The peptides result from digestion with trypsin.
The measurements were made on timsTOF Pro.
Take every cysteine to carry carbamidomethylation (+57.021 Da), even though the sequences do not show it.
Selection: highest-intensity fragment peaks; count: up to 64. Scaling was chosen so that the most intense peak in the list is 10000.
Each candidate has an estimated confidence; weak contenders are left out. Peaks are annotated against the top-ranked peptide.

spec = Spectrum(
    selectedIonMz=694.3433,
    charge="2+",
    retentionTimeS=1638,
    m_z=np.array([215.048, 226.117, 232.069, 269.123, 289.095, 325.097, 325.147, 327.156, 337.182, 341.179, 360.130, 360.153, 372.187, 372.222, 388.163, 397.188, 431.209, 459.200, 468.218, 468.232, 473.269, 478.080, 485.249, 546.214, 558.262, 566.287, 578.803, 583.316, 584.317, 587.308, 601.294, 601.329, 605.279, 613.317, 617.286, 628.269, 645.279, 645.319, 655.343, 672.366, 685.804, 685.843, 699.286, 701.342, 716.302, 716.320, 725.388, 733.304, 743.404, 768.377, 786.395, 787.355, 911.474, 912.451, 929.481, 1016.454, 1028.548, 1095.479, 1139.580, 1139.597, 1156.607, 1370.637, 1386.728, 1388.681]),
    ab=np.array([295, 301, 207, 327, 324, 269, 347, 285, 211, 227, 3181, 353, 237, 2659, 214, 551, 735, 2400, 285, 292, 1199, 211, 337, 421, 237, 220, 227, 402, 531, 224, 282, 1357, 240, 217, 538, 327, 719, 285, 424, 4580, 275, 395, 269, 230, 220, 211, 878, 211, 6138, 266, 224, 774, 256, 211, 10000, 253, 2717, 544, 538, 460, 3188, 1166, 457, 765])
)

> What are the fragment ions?
929.48 (y8); 743.40 (y7); 672.37 (y6); 1156.61 (y10); 360.13 (b3); 1028.55 (y9); 372.22 (y3); 459.20 (b4); 601.33 (y5); 473.27 (y4); 725.39 (y7-H2O); 787.36 (b7); 431.21 (a4); 645.28 (b5); 617.29 (a5); 1139.58 (y10-NH3); 655.34 (y6-NH3); 583.32 (y5-H2O); 485.25 (int(QVWA)); 289.10 (int(CQ)); 226.12 (int(PQ)); 699.29 (b6-NH3); 911.47 (y8-H2O); 1016.45 (b9); 372.19 (int(AAQT)); 578.80 (y10++); 388.16 (int(CQV)); 716.32 (b6); 912.45 (y8-NH3)

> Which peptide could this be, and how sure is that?
ACQVWAAQTPQK
Chance of being right: 0.99

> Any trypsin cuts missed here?
There are none.

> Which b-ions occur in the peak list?
b3, b4, b5, b6, b7 and b9.